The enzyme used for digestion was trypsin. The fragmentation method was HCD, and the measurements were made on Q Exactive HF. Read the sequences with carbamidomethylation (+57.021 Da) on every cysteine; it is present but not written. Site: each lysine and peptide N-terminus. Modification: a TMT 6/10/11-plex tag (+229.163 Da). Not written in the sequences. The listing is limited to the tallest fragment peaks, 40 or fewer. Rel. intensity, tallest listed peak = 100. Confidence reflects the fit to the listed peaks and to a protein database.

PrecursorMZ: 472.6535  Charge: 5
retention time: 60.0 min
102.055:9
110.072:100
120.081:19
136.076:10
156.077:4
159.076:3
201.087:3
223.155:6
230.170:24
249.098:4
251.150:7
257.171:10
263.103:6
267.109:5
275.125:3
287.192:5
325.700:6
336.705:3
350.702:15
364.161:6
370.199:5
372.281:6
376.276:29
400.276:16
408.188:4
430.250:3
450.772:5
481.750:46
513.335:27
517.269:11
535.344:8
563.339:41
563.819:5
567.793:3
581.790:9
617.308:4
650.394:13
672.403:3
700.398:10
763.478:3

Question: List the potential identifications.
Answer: GLYHFDAEAPEHLHHK
Estimated probability: 99%

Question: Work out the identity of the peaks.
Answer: immonium H = 110.072; b6^2+ = 481.750; b3 = 563.339; y1 = 376.276; y2 = 513.335; tag ion = 230.170; immonium F = 120.081; b2 = 400.276; b4^2+ = 350.702; y3 = 650.394; b7^2+ = 517.269; immonium Y = 136.076; b4 = 700.398; y2^2+ = 257.171; b8^2+ = 581.790; immonium E = 102.055; a3 = 535.344; HL internal = 251.150; a2 = 372.281; FD internal = 263.103; PEH internal = 364.161; HL-CO internal = 223.155; y3^2+ = 325.700; b1 = 287.192; y7^2+ = 563.819; EH internal = 267.109; y5^2+ = 450.772; EH-H2O internal = 249.098; b9^2+ = 617.308; a4 = 672.403; y4 = 763.478; HH internal = 275.125; AE internal = 201.087